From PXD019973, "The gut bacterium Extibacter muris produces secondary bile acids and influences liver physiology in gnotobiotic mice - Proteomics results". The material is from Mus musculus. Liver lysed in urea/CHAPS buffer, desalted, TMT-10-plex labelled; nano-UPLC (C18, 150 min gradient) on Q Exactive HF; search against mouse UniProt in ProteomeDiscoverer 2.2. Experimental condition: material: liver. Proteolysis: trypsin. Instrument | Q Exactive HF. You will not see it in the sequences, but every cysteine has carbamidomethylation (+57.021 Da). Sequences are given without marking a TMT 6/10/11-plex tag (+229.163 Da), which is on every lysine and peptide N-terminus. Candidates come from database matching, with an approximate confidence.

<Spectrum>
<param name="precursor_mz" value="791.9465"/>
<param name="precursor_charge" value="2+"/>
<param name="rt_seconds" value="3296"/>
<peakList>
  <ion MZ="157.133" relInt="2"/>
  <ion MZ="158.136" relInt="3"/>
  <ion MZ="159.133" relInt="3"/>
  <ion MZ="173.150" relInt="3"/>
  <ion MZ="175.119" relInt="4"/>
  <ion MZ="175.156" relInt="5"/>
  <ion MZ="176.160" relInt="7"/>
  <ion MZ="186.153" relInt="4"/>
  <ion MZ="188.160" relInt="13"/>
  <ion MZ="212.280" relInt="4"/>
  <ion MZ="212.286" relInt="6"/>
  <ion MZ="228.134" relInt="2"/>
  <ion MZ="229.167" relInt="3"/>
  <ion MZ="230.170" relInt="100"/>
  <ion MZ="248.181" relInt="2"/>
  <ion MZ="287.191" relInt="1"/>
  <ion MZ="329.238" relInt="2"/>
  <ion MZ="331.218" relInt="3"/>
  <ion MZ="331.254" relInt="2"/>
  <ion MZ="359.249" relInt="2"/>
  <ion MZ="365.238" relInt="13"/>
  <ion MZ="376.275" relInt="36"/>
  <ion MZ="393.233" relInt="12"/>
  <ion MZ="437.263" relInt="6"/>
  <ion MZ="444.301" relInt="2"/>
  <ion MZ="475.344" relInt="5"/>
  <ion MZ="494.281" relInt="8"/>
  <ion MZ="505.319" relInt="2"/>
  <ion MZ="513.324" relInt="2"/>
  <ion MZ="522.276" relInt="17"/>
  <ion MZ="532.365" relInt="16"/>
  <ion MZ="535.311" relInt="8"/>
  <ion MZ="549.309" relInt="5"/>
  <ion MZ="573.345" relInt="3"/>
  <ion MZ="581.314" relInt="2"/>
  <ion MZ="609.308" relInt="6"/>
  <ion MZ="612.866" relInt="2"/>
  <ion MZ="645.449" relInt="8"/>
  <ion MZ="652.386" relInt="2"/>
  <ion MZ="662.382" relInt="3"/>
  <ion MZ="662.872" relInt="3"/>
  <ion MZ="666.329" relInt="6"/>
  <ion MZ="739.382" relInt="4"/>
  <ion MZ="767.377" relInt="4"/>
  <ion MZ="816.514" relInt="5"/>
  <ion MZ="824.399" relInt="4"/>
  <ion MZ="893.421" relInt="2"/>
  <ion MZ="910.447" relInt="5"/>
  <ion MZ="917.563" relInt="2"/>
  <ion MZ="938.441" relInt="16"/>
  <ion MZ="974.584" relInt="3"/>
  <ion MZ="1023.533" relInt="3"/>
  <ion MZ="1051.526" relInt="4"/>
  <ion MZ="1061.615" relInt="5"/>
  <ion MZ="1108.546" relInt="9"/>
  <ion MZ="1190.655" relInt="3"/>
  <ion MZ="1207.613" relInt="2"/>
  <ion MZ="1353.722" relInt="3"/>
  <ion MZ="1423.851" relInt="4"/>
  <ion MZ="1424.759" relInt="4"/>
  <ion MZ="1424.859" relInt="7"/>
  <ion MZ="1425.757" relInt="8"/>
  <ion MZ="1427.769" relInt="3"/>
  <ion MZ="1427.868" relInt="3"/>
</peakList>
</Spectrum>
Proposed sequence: YESGTGNLGVK, probability 0.99
Modified residues: only the fixed ones; Molecular formula: C64[13C]8H117N15[15N]2O22; Intensity explained: 69%; Backbone bonds with an ion: 10 of 10; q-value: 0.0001; Protein match: Uncharacterized protein C1orf50 homolog (Q5EBG8); Stretches of unproven order: none
Annotation: 228.134 -> int. NL, 230.170 -> cleaved tag, 359.249 -> y1-NH3, 365.238 -> a1, 376.275 -> y1, 393.233 -> b1, 475.344 -> y2, 494.281 -> a2, 522.276 -> b2, 532.365 -> y3, 581.314 -> a3, 609.308 -> b3, 645.449 -> y4, 666.329 -> b4, 739.382 -> a5, 767.377 -> b5, 816.514 -> y6, 824.399 -> b6, 910.447 -> a7, 917.563 -> y7, 938.441 -> b7, 974.584 -> y8, 1023.533 -> a8, 1051.526 -> b8, 1061.615 -> y9, 1108.546 -> b9, 1190.655 -> y10, 1207.613 -> b10